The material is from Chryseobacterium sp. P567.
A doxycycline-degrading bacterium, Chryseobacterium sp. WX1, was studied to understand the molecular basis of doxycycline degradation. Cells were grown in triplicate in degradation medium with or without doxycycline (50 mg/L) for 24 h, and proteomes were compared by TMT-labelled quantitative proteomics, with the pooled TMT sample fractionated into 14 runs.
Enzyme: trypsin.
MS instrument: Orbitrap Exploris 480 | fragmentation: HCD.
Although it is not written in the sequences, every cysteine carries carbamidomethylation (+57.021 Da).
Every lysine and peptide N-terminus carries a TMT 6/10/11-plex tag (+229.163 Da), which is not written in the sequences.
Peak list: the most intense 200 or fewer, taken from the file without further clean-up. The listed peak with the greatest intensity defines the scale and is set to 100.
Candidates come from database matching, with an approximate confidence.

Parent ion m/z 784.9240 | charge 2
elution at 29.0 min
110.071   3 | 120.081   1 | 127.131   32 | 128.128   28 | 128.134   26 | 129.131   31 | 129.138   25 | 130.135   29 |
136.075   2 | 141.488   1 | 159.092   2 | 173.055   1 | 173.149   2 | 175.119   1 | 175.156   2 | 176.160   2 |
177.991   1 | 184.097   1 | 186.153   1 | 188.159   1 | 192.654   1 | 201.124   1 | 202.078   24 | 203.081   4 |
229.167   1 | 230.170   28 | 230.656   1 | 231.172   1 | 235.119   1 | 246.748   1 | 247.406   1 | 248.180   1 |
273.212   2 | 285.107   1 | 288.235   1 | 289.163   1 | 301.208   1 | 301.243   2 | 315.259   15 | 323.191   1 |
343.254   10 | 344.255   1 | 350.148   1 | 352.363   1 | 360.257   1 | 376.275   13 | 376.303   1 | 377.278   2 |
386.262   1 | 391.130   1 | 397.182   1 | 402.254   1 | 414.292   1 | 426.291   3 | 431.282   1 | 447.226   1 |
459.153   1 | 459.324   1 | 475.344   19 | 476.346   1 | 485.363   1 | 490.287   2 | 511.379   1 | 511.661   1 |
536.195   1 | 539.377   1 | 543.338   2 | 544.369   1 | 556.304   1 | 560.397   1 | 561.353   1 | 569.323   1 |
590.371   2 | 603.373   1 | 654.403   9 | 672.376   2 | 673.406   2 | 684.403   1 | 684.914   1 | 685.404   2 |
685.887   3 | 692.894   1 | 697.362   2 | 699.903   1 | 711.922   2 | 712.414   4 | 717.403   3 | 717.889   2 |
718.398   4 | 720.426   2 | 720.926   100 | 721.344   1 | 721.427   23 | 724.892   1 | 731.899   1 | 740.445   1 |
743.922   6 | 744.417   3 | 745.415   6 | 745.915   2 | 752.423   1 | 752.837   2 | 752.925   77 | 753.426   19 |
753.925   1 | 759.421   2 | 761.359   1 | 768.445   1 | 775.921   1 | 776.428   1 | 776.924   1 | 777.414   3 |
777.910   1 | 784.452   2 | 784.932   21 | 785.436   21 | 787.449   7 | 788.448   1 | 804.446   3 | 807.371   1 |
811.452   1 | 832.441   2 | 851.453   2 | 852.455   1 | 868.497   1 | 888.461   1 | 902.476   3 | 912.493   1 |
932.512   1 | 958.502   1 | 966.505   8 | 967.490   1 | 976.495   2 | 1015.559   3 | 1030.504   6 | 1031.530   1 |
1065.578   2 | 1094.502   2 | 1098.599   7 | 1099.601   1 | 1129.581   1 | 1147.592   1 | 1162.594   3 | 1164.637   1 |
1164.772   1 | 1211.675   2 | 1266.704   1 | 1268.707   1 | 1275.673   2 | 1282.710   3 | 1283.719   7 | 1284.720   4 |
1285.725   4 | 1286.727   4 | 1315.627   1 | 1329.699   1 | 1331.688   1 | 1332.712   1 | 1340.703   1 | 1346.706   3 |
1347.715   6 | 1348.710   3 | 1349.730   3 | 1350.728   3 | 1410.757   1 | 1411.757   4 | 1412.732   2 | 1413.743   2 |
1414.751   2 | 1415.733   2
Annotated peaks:
- 376.275: y1
- 475.344: y2
- 590.371: y3
- 851.453: y5
- 343.254: b1
- 490.287: b2
- 603.373: b3
- 718.398: b4
- 832.441: b5
- 1094.502: b7
- 673.406: y4-CH4SO
- 787.449: y5-CH4SO
- 902.476: y6-CH4SO
- 1015.559: y7-CH4SO
- 1162.594: y8-CH4SO
- 426.291: b2-CH4SO
- 539.377: b3-CH4SO
- 654.403: b4-CH4SO
- 768.445: b5-CH4SO
- 1030.504: b7-CH4SO
- 1129.581: b8-CH4SO
- 315.259: a1
- 804.446: a5
- 752.925: prec-CH4SO 2+
- 775.921: prec-H2O 2+
- 230.170: whole tag
- 127.131: reporter
- 128.128: reporter
- 128.134: reporter
- 129.131: reporter
- 129.138: reporter
- 130.135: reporter
- 231.172: whole tag 13C
- 344.255: b1 13C
- 377.278: y1 13C
- 476.346: y2 13C
- 753.426: prec-CH4SO 2+ 13C
- 753.925: prec-CH4SO 2+ 13C2
- 776.428: prec-H2O 2+ 13C
- 776.924: prec-H2O 2+ 13C2
- 788.448: y5-CH4SO 13C
- 852.455: y5 13C
Candidate peptides:
#1 IM[+15.9949]LDNM[+15.9949]DVK	0.99
Elemental formula: C61[13C]8H119N13[15N]2O21S2 | Monoisotopic mass: 1567.8355 Da | Error: -1.3 ppm | Backbone bonds with an ion: 8 of 8 | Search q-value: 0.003